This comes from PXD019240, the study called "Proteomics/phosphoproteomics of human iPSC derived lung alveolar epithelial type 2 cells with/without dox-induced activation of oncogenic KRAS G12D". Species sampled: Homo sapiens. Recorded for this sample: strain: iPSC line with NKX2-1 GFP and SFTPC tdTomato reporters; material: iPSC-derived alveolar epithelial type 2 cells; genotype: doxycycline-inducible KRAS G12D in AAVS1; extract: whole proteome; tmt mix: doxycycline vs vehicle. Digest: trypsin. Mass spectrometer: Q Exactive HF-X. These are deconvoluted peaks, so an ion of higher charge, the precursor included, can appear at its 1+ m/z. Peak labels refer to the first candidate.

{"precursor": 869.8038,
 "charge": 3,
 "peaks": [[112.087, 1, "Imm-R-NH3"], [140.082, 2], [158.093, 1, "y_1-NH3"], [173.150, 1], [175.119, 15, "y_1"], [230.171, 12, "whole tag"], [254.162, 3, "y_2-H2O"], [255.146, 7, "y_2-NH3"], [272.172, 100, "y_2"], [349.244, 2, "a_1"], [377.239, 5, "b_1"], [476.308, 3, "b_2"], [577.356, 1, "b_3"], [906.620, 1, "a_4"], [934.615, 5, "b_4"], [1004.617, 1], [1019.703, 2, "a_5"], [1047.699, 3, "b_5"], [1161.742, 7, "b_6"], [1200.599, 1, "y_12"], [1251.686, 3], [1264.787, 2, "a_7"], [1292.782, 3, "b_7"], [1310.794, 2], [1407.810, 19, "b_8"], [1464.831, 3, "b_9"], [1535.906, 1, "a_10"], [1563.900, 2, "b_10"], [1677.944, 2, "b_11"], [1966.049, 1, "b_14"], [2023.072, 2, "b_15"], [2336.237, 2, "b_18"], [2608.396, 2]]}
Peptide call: (tmt)-FVTK(tmt)INMN(deam)GVNSSNGVVDPR
Confidence: 99%
Other possibilities: none close
Modifications: a TMT 6/10/11-plex tag on the N-terminus, a TMT 6/10/11-plex tag on K4 and deamidation on N8
Molecular formula: C107[13C]8H189N29[15N]2O35S
Calculated monoisotopic mass: 2606.3892 Da
Error: +0.1 ppm
Explained intensity: 95%
Bonds covered: 15 of 19
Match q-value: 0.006
From protein: Ubiquitin-conjugating enzyme E2 variant 1 (UBE2V1, Q13404)
Location: 84-103
Species: Homo sapiens
Measured neutral mass: 2606.390 Da